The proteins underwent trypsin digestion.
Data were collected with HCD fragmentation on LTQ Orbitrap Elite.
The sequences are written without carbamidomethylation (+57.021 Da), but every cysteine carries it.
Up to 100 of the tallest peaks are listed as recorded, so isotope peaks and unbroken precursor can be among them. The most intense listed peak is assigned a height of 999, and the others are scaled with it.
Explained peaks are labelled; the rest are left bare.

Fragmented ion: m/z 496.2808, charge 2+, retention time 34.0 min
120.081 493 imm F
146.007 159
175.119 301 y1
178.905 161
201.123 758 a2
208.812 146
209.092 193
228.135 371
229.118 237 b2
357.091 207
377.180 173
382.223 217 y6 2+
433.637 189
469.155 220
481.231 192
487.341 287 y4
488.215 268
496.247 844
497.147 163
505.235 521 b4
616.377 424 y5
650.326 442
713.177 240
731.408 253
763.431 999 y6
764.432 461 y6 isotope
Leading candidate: DLFEAIKR
Confidence in the match: 90%
Mass error: -2.8 ppm
Explained intensity: 53%
Measured neutral mass: 990.547 Da
Stretches of unproven order: D1-L2, A5-K7